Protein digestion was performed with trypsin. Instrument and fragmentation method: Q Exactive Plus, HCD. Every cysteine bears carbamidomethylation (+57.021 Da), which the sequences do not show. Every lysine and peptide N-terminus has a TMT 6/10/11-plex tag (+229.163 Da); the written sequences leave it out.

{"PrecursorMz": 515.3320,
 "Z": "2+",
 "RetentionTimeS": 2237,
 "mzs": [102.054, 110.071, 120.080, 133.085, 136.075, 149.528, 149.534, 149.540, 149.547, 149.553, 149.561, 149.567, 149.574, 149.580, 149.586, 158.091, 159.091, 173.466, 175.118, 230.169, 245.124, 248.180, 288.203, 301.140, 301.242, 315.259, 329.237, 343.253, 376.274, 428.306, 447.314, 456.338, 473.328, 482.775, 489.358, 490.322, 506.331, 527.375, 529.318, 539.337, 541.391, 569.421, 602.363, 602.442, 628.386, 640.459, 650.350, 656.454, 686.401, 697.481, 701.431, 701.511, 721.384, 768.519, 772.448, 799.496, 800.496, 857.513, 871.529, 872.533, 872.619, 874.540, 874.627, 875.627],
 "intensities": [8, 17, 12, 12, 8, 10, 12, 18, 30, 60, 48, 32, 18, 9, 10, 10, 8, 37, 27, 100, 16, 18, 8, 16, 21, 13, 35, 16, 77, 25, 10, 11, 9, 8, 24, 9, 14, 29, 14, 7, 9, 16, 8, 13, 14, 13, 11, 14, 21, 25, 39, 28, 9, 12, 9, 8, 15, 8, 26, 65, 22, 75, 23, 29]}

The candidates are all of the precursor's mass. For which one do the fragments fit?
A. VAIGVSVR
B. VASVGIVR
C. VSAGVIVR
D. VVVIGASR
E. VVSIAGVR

D, sequence VVVIGASR. The b and y ion matches total 3 for A, 3 for B, 3 for C, 9 for D and 5 for E.

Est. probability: 99%
Fragment annotation:
y1-NH3: 158.091
y1: 175.118
tag ion: 230.169
y2-NH3: 245.124
a1: 301.242
b1: 329.237
b2: 428.306
p-H2O++: 506.331
b3: 527.375
y6: 602.363
b4: 640.459
b5: 697.481
y7: 701.431
b6: 768.519